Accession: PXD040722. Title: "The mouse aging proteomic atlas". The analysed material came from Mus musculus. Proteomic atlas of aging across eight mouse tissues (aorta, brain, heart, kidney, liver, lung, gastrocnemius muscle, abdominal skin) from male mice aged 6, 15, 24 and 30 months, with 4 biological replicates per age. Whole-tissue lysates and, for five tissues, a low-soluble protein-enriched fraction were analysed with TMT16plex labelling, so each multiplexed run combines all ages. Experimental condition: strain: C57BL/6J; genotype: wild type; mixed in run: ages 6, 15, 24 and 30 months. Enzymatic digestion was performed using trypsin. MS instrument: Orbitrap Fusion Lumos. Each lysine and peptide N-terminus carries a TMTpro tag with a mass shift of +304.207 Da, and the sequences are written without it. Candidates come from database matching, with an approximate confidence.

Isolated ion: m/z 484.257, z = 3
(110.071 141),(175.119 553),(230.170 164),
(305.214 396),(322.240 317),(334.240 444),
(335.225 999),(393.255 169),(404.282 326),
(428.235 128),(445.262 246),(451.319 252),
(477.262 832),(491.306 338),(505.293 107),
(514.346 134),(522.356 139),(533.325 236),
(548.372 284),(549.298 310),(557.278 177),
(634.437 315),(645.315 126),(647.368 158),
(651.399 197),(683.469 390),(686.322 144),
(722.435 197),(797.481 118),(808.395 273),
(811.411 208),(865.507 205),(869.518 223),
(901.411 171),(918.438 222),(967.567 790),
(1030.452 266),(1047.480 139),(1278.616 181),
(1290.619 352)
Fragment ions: 175.12 -> y_1, 305.21 -> intact tag, 404.28 -> b_1, 428.24 -> y_3-NH3, 445.26 -> y_3, 533.33 -> b_2, 557.28 -> y_4-NH3, 647.37 -> b_3, 686.32 -> y_5-NH3, 901.41 -> y_7-NH3, 918.44 -> y_7, 1030.45 -> y_8-NH3, 1047.48 -> y_8
What it could be:
  VENTEENRR | confident, 99%
Modified residues: only the fixed ones; Chemical formula: C52[13C]7H100N18[15N]2O22; Share of listed intensity explained: 28%; Bond coverage: 5 of 8; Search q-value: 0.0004; Observed mass: 1449.749 Da; Order taken from the database: T4-E6, N7-R8